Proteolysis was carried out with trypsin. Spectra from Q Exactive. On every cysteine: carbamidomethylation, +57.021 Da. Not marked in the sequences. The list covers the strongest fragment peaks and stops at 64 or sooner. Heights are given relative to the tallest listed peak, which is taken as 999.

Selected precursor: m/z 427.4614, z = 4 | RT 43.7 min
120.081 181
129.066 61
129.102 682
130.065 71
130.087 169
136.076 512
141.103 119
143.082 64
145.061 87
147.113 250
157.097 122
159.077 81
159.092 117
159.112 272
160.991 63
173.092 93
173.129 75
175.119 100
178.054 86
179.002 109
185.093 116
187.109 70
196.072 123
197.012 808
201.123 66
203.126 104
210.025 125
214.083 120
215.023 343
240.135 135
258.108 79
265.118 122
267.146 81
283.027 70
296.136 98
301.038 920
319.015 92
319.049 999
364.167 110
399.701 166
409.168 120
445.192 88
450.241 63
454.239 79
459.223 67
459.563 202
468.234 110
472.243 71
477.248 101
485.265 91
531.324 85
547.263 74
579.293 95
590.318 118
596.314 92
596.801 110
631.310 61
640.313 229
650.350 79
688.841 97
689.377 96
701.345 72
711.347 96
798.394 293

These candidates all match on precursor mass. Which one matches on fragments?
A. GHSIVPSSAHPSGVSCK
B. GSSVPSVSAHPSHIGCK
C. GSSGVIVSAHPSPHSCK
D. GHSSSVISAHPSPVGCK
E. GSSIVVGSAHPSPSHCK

B, which is GSSVPSVSAHPSHIGCK. The counts of b and y ions that match are 2 for A, 13 for B, 2 for C, 2 for D and 2 for E.

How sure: 99%
Annotation: {"129.10": "y1-H2O", "130.09": "y1-NH3", "145.06": "b2", "147.11": "y1", "214.08": "b3-H2O", "296.14": "internal SAH", "364.17": "y3", "399.70": "y7++", "459.22": "y8-H2O++", "459.56": "y13+++", "468.23": "y8++", "477.25": "y4", "547.26": "b12++", "579.29": "internal PSVSAH", "596.31": "b7-H2O", "596.80": "y11++", "631.31": "y12-H2O++", "640.31": "y12++", "688.84": "y13++", "701.35": "b8", "798.39": "y7"}